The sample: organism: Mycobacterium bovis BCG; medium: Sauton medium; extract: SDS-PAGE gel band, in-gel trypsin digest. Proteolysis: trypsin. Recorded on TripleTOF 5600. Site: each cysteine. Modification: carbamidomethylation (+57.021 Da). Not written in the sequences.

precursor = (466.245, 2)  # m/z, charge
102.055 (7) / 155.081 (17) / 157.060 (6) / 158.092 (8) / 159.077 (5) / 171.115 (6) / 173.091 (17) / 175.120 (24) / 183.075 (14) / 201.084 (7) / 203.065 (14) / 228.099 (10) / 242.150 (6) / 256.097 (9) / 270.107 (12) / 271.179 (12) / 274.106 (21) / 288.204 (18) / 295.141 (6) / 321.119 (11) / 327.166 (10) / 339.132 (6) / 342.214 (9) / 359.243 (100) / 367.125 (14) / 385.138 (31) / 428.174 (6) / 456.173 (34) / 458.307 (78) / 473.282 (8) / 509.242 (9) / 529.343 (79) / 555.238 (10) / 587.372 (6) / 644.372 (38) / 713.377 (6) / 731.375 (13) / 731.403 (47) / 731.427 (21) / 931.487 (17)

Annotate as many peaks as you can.
a1 = 102.06 | y1-NH3 = 158.09 | int. AS = 159.08 | a2 = 173.09 | y1 = 175.12 | b2-H2O = 183.08 | b2 = 201.08 | int. SD = 203.07 | int. AVA = 242.15 | b3-H2O = 270.11 | y2-NH3 = 271.18 | y2 = 288.20 | y3-NH3 = 342.21 | y3 = 359.24 | b4-H2O = 385.14 | b5-H2O = 456.17 | y4 = 458.31 | y5 = 529.34 | b6-H2O = 555.24 | y6 = 644.37 | y7 = 731.40 | prec = 931.49

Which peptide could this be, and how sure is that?
EASDAVALR
Probability: 99%
Alternatives: none

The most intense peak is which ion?
m/z 359.243 is identified as y3, representing the last 3 residues (ALR), charge 1+.